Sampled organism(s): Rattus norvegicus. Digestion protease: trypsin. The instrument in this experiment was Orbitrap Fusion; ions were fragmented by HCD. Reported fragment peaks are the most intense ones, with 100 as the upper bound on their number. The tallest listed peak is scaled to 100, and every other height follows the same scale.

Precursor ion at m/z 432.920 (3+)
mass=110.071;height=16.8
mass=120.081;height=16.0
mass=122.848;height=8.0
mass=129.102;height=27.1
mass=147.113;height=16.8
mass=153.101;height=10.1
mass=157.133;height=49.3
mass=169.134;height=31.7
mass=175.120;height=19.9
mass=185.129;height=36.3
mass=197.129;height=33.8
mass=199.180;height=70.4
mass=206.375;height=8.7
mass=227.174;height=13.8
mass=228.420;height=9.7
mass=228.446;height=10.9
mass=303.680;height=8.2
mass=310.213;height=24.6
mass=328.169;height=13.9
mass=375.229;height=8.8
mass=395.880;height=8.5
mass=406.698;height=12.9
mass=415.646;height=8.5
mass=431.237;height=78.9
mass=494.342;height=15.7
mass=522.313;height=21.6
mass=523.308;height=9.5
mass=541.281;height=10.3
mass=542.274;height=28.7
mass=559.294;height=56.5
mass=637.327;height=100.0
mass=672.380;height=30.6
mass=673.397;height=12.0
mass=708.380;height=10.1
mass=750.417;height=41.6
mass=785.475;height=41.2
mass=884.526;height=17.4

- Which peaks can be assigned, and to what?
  {"a(2)": 157.133, "y(1)": 175.120, "b(2)": 185.129, "int(PVL)": 310.213, "int(MPV)": 328.169, "y(4)": 431.237, "y(5)-NH3": 542.274, "y(5)": 559.294, "y(6)": 672.380, "y(7)": 785.475, "y(8)": 884.526}

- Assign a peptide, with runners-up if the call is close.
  {"ALMPVLLQGQAR": "near certain, 99%"}